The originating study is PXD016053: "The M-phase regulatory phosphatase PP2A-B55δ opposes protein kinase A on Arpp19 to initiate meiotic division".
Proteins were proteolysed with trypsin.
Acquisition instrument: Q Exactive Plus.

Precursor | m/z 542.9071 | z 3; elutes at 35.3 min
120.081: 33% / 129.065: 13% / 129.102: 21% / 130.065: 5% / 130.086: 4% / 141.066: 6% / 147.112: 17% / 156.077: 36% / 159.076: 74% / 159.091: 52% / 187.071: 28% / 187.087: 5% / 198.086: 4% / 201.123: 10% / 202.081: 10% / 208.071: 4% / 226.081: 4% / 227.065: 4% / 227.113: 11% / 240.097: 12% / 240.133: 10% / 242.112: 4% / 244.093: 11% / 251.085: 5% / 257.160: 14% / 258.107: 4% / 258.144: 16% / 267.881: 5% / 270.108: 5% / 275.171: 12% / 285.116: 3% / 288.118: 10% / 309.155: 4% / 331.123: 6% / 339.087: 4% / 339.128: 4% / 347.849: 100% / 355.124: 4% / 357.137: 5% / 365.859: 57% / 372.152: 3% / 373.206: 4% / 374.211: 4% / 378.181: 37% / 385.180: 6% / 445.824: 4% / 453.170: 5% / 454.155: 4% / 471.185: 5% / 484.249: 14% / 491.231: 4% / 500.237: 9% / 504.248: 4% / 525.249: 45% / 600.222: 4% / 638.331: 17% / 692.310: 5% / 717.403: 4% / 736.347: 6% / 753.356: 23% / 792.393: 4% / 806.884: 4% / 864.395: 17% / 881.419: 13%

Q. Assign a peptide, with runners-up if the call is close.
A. DATSNEQQDLFCQK, near certain, 99%

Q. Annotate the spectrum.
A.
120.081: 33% [imm(F)] / 129.065: 13% [unassigned] / 129.102: 21% [y1-H2O] / 130.065: 5% [unassigned] / 130.086: 4% [y1-NH3] / 141.066: 6% [unassigned] / 147.112: 17% [y1] / 156.077: 36% [unassigned] / 159.076: 74% [a2] / 159.091: 52% [unassigned] / 187.071: 28% [b2] / 187.087: 5% [unassigned] / 198.086: 4% [unassigned] / 201.123: 10% [unassigned] / 202.081: 10% [int(SN)] / 208.071: 4% [unassigned] / 226.081: 4% [int(NE-H2O)] / 227.065: 4% [unassigned] / 227.113: 11% [unassigned] / 240.097: 12% [int(EQ-H2O)] / 240.133: 10% [unassigned] / 242.112: 4% [unassigned] / 244.093: 11% [int(NE)] / 251.085: 5% [int(FC)] / 257.160: 14% [y2-H2O] / 258.107: 4% [int(EQ)] / 258.144: 16% [y2-NH3] / 267.881: 5% [unassigned] / 270.108: 5% [b3-H2O] / 275.171: 12% [y2] / 285.116: 3% [unassigned] / 288.118: 10% [b3] / 309.155: 4% [unassigned] / 331.123: 6% [int(SNE)] / 339.087: 4% [unassigned] / 339.128: 4% [unassigned] / 347.849: 100% [unassigned] / 355.124: 4% [unassigned] / 357.137: 5% [b4-H2O] / 365.859: 57% [unassigned] / 372.152: 3% [int(NEQ)] / 373.206: 4% [unassigned] / 374.211: 4% [unassigned] / 378.181: 37% [y3] / 385.180: 6% [unassigned] / 445.824: 4% [unassigned] / 453.170: 5% [unassigned] / 454.155: 4% [unassigned] / 471.185: 5% [b5-H2O] / 484.249: 14% [unassigned] / 491.231: 4% [unassigned] / 500.237: 9% [unassigned] / 504.248: 4% [unassigned] / 525.249: 45% [y4] / 600.222: 4% [b6-H2O] / 638.331: 17% [y5] / 692.310: 5% [unassigned] / 717.403: 4% [unassigned] / 736.347: 6% [unassigned] / 753.356: 23% [y6] / 792.393: 4% [unassigned] / 806.884: 4% [unassigned] / 864.395: 17% [y7-NH3] / 881.419: 13% [y7]

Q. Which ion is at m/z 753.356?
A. The peak at m/z 753.356 is assigned to y6, which represents the last 6 residues (DLFCQK), charge 1+.